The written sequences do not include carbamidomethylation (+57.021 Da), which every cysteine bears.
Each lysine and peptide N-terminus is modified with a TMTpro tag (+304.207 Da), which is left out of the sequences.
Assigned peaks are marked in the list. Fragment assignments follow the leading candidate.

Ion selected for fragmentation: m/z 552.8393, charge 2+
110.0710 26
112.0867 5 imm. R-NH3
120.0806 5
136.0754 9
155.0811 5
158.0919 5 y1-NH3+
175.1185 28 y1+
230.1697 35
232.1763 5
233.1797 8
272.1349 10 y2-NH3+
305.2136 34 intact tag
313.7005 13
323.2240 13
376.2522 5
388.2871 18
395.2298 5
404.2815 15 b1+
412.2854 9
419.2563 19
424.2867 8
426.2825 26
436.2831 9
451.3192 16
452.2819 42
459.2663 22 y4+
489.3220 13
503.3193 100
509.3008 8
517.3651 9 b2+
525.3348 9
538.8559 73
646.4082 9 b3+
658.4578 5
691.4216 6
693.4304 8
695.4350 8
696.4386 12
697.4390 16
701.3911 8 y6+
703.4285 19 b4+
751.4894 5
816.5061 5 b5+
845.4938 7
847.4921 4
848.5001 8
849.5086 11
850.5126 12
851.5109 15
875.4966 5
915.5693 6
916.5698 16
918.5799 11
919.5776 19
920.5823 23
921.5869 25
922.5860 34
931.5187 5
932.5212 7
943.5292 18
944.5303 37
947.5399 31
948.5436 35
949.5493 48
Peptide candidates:
1. VIEGINR - 90%
Mods: only the fixed ones | Elemental formula: C42[13C]7H86N12[15N]2O14 | Calculated mass: 1103.6623 Da | Mass error: +1.5 ppm | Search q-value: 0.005 | Source protein: Suprabasin (SBSN, Q6UWP8) | Location: 32-38 | Order not fixed by the main ion series: none

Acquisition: organism=Homo sapiens. Proteolysis: trypsin. The fragmentation method was HCD, and the measurements were made on Orbitrap Exploris 480.